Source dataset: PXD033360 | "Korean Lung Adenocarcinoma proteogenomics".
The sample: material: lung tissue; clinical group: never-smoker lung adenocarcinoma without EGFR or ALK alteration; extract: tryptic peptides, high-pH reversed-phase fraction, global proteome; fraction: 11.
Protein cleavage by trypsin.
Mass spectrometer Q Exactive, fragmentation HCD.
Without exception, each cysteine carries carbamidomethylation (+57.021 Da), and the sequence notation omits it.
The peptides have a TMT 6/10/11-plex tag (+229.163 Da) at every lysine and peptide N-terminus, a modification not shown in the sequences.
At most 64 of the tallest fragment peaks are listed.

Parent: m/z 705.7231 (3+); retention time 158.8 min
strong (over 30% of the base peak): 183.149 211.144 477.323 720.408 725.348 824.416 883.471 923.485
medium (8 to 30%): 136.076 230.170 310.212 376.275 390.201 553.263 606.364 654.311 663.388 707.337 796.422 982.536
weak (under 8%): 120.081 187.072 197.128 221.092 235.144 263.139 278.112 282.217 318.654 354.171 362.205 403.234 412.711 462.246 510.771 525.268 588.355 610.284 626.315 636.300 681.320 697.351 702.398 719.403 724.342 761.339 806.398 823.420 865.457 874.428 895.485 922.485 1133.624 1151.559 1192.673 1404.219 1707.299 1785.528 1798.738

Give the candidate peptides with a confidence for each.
{"CYTAVVPLVYGGETK": "confident, 99%"}

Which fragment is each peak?
376.275: y1 +K; 477.323: y2 +T; 606.364: y3 +E; 663.388: y4 +G; 720.408: y5 +G; 883.471: y6 +Y; 982.536: y7 +V; 1192.673: y9 +PL; 390.201: b1 +C; 553.263: b2 +Y; 654.311: b3 +T; 725.348: b4 +A; 824.416: b5 +V; 923.485: b6 +V; 1133.624: b8 +PL; 588.355: y3-H2O; 702.398: y5-H2O; 865.457: y6-H2O; 636.300: b3-H2O; 707.337: b4-H2O; 806.398: b5-H2O; 362.205: a1; 525.268: a2; 626.315: a3; 697.351: a4; 796.422: a5; 895.485: a6; 183.149: internal PL-CO; 187.072: internal GE; 197.128: internal VP; 211.144: internal PL; 221.092: internal YG; 235.144: internal VY-CO; 263.139: internal VY; 278.112: internal YGG; 310.212: internal VPL; 136.076: immonium Y; 230.170: tag ion

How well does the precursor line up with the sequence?
The expected m/z is 705.7235, making the error -0.6 ppm.

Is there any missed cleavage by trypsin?
Missed cleavages: none.

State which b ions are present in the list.
b1, b2, b3, b4, b5, b6 and b8.

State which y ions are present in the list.
y1, y2, y3, y4, y5, y6, y7 and y9.